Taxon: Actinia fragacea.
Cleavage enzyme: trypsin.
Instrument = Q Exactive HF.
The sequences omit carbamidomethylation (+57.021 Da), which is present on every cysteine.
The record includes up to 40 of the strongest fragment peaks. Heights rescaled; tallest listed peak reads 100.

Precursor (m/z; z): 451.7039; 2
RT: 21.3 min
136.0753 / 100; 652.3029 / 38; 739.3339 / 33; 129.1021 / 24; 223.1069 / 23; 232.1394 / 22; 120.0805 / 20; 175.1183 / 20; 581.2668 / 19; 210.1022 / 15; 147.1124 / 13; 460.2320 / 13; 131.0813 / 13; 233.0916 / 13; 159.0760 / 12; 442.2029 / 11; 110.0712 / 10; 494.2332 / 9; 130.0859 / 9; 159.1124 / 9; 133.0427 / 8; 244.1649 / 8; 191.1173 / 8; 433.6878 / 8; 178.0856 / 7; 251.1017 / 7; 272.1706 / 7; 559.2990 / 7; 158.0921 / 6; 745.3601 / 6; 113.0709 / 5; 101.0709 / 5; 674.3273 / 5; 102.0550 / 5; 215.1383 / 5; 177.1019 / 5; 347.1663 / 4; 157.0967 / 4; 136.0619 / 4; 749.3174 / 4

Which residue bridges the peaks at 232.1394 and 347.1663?
The match is aspartate (D): gap 115.0269, residue mass 115.0269.

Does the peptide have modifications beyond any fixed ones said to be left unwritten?
No modifications to list.

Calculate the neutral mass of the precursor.
901.393 Da. Working: subtract the proton mass 1.00728 from the m/z, then multiply by 2.

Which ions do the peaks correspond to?
175.1183 → y1
232.1394 → y2
347.1663 → y3
494.2332 → y4
581.2668 → y5
652.3029 → y6
739.3339 → y7
251.1017 → b2
158.0921 → y1-NH3
233.0916 → b2-H2O
223.1069 → a2
131.0813 → SA-CO internal
159.0760 → SA internal
120.0805 → imm. F
136.0753 → imm. Y

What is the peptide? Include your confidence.
YSASFDGR
Confidence: confident

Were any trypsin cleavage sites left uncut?
Missed cleavages: none.

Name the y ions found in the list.
y1, y2, y3, y4, y5, y6 and y7.

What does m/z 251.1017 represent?
m/z 251.1017: b2, the first 2 residues (YS), charge 1+.

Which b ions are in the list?
b2.